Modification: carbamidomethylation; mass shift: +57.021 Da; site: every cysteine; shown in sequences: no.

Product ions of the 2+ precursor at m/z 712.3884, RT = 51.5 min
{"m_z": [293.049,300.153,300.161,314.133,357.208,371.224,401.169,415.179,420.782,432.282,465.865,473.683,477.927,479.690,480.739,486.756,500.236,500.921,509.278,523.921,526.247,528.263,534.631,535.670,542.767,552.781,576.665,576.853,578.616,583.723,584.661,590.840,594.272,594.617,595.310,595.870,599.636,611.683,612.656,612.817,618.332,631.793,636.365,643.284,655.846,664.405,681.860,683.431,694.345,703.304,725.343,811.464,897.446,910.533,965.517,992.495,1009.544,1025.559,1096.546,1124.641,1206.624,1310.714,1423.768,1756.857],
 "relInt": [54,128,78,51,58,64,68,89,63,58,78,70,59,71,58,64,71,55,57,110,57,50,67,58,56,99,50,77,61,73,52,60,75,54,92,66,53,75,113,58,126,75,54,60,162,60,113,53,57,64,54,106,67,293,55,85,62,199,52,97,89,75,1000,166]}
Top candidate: IGEVDVELHTLAK
Est. probability: 99%
Molecular formula: C63H106N16O21
Matched intensity: 43%
Backbone bonds with an ion: 7 of 12
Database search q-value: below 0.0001
Neutral mass: 1422.762 Da
Residues the ladder does not order: G2-E3, E7-H9, T10-L11, A12-K13
Peak assignments: 300.15 -> b3, 432.28 -> y4, 595.31 -> b6-H2O, 618.33 -> y11-H2O++, 655.85 -> y12++, 664.41 -> y6-H2O, 811.46 -> y7, 910.53 -> y8, 992.50 -> b9, 1025.56 -> y9, 1124.64 -> y10, 1206.62 -> b11, 1310.71 -> y12, 1423.77 -> parent

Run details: Organism: Bos taurus. The enzyme used for digestion was trypsin. Acquired on timsTOF.